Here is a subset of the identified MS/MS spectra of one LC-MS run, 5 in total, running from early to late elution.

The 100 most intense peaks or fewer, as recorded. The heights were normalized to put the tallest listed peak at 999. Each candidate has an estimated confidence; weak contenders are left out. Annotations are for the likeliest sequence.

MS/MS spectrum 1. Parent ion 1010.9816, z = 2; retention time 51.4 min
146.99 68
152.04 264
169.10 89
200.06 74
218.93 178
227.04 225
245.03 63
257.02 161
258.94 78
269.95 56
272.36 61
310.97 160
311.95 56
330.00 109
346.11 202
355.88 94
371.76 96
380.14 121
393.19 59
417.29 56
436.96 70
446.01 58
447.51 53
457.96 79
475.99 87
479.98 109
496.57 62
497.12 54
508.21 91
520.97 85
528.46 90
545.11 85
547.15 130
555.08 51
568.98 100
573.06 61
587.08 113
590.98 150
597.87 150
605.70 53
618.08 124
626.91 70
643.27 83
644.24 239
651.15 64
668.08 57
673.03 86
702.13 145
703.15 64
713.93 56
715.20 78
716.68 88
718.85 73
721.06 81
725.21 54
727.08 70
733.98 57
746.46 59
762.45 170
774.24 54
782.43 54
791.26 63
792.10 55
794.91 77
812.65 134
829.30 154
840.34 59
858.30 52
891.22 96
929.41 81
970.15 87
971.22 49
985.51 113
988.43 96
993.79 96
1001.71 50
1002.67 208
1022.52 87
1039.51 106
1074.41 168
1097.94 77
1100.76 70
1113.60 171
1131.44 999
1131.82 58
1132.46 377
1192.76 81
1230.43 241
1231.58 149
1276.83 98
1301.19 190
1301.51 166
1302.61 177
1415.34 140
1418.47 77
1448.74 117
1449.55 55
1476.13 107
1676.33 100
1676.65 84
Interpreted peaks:
146.99 y1
346.11 y3
417.29 y4
1074.41 y10
1131.44 y11
1230.43 y12
1301.51 y13
651.15 y13 2+
1448.74 y14
573.06 b5
791.26 b7
257.02 y2-H2O
310.97 b3-H2O
555.08 b5-H2O
702.13 b6-H2O
774.24 b7-NH3
545.11 a5
1231.58 y12 iso1
1449.55 y14 iso1
Likeliest peptide: EAQDEFAVGSQNKAEAAQK
Certainty: very high, 98%

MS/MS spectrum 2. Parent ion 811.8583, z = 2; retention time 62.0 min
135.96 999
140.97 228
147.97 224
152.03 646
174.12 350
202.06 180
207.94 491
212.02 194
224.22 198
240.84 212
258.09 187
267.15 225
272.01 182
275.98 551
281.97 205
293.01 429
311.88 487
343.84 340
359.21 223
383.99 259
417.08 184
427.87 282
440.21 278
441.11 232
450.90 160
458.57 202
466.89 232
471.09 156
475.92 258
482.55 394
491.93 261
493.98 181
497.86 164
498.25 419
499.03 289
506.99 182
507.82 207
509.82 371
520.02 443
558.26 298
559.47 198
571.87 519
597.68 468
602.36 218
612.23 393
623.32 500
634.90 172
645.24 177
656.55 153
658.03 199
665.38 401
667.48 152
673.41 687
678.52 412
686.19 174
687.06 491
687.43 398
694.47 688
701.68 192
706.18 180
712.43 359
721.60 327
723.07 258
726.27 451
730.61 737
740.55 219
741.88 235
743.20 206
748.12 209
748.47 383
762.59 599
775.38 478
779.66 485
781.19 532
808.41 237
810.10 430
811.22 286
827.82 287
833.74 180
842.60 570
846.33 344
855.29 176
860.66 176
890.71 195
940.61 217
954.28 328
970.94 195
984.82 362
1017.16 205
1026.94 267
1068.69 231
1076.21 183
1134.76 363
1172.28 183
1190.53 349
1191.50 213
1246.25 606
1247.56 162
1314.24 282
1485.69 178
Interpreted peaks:
498.25 y4
726.27 y6
855.29 y7
954.28 y8
1246.25 y10
275.98 b2
258.09 b2-H2O
135.96 immonium Y
Likeliest peptide: M[+15.9949]QTYEVELDGHER
Certainty: high, 90%

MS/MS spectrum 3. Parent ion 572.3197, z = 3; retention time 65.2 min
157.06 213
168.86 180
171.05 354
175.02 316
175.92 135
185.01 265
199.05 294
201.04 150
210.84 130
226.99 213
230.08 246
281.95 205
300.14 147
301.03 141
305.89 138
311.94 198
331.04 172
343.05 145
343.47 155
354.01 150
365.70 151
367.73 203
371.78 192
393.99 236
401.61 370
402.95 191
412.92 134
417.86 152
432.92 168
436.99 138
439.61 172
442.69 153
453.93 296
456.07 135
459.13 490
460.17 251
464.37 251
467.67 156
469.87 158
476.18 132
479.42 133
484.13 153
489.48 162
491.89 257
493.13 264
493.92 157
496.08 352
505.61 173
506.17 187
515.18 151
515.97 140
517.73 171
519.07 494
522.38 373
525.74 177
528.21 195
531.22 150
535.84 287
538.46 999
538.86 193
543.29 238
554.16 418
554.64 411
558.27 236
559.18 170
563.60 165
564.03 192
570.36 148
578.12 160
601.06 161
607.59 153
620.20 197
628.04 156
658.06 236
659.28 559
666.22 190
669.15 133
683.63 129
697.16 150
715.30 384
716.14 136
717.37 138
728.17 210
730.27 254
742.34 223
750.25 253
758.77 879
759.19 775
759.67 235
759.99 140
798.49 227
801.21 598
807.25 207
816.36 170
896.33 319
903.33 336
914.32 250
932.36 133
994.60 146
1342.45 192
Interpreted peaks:
175.02 y1
459.13 y4
558.27 y5
659.28 y6
730.27 y7
365.70 y7 2+
801.21 y8
401.61 y8 2+
522.38 y11 2+
914.32 b10
493.13 b11 2+
896.33 b10-H2O
515.18 a5
Likeliest peptide: ELDGKGATAAAATVVGKR
Certainty: very high, 99%

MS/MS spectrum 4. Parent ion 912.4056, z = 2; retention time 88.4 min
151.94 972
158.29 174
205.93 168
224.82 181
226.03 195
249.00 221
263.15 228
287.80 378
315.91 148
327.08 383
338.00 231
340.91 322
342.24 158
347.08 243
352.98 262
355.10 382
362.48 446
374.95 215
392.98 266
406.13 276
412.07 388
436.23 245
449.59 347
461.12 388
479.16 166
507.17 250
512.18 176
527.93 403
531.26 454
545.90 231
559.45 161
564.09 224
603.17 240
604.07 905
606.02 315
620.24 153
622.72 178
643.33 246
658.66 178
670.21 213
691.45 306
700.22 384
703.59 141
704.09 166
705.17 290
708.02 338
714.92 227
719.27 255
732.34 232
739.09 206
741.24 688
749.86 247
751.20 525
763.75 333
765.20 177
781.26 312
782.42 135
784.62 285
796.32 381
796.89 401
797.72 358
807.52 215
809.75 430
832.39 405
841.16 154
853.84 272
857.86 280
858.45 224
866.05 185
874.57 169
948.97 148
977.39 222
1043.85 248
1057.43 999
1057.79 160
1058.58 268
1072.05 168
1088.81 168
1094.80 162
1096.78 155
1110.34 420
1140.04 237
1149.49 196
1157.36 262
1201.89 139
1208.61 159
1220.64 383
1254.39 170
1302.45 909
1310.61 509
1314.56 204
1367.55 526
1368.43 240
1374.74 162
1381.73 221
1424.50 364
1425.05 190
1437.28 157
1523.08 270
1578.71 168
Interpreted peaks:
531.26 y5
1057.43 y10
1220.64 y11
1367.55 y12
1424.50 y13
781.26 y14 2+
263.15 b2
604.07 b5
327.08 y3-H2O
739.09 a6
1368.43 y12 iso1
Likeliest peptide: M[+15.9949]DHGFYPSNLDGEGLR
Certainty: high, 90%

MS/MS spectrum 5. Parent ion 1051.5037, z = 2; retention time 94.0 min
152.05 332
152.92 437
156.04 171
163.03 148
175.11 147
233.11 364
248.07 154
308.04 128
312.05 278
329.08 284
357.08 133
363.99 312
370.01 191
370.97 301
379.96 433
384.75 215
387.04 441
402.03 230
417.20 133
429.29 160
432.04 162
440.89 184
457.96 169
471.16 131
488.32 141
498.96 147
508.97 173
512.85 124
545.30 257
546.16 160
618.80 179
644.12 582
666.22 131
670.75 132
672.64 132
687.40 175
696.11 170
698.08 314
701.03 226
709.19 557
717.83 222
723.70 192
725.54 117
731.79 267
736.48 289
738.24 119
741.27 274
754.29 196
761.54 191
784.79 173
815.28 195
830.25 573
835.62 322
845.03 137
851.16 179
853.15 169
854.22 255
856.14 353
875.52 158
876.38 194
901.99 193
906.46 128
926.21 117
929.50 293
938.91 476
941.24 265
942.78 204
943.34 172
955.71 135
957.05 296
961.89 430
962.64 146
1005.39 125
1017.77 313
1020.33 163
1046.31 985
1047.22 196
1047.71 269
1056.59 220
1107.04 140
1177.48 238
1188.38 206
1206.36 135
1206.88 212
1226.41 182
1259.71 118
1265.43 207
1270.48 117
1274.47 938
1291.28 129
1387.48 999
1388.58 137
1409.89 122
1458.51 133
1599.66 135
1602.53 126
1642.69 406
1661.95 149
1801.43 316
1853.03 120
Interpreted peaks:
175.11 y1
417.20 y5
830.25 y10
1046.31 y12
1274.47 y14
1387.48 y15
1602.53 y18
943.34 b10
741.27 y9-H2O
471.16 y6-NH3 or y11-H2O 2+
644.12 b7 or y8
1458.51 b15 or y16
1047.22 y12 iso1
1388.58 y15 iso1
Likeliest peptide: IAEEGGSALDLSEADVGAGAGGR
Certainty: very high, 99%

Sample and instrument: Sample from Cupriavidus necator H16. Cupriavidus necator was grown in bioreactors on different H2:CO2 gas ratios (1:1, 3:1, 8:1) to study single cell protein and PHB production. Cell pellets were sampled on days 0, 1 and 7 for label-free proteomics to compare protein expression across gas ratios and time. Sample conditions: strain: H16 (ATCC 17699); material: cell pellet; medium: defined minimal medium DSM 55 modified. The digestion used trypsin. Instrument: Orbitrap Fusion Lumos. Fragment tolerance: 0.5 m/z.